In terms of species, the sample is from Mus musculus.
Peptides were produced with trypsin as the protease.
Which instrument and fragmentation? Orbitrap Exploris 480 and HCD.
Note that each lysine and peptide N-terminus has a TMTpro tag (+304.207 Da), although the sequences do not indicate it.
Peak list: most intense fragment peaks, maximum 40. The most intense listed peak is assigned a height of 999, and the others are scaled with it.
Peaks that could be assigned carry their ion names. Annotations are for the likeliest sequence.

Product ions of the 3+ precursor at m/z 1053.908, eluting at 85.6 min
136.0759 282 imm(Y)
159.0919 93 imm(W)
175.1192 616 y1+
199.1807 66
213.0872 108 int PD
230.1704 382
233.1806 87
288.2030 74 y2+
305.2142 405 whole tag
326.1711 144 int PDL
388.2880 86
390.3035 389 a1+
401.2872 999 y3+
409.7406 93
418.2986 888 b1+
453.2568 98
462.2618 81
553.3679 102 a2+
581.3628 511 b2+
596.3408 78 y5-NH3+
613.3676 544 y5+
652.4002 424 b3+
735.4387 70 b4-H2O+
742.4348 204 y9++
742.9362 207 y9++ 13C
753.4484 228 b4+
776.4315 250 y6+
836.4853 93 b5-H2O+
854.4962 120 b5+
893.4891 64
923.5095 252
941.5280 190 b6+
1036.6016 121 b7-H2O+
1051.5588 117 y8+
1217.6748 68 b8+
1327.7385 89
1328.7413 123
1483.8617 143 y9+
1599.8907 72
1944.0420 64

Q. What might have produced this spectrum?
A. LYATTSLYSAWDKQFYPDLIR 99%

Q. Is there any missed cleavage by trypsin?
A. The peptide has 1, after K13.